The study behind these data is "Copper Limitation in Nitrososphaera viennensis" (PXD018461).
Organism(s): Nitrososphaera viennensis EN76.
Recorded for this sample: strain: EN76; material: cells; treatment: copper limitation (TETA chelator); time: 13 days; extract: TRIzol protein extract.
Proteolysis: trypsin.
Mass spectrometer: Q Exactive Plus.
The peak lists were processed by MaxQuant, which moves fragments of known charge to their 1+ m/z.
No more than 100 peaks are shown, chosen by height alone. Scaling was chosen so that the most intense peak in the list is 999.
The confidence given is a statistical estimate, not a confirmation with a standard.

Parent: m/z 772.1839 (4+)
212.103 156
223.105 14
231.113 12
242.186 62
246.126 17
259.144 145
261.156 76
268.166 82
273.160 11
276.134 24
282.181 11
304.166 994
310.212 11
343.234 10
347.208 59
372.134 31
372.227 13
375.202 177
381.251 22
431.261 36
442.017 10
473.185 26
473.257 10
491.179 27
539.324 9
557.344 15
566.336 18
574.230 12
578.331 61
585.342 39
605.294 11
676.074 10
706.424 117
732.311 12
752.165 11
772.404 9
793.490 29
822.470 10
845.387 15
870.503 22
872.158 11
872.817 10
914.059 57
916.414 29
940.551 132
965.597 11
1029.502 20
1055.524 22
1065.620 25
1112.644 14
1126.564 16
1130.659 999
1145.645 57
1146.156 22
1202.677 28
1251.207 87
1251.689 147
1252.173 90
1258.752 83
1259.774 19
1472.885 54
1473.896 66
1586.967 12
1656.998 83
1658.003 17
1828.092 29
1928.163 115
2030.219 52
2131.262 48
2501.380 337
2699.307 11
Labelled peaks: y2+ 261.156, y4+ 431.261, y5+ 578.331, y6+ 706.424, y10+ 1130.659, y11+ 1258.752, y13+ 1472.885, y14++ 793.490, y15+ 1656.998, y17++ 914.059, y18+ 1928.163, y20++ 1065.620, y21++ 1145.645, y22++ 1202.677, y23+ 2501.380, y24+++ 872.158, b3+ 304.166, b4+ 375.202, b6+ 585.342, y10-H2O+ 1112.644, a4+ 347.208, a6+ 557.344, int PN 212.103, int LK 242.186, int VAP 268.166, int APL 282.181, int PVL 310.212, int TLK 343.234, int PNC(+57.02) 372.134, int VAPL 381.251, int PNC(+57.02)T 473.185, int PNC(+57.02)TT 574.230, y21++ isotope 1146.156, y13+ isotope 1473.896, y15+ isotope 1658.003
Candidate: GFVAPLPNC(+57.02)TTTGLAITLKPVLDKFGINK (very high)
Mods: carbamidomethylation on C9 | Precursor error: +0.6 ppm | Explained intensity: 78% | Cleavages seen: 18 of 28 | Protein match: aspartate-semialdehyde dehydrogenase (asd, A0A060HJF8) | Residues: 147-175 | Protein's organism: Nitrososphaera viennensis | Residues whose order the peaks leave open: G1-V3, G13-L14, T17-L18, P20-D23, G26-I27, N28-K29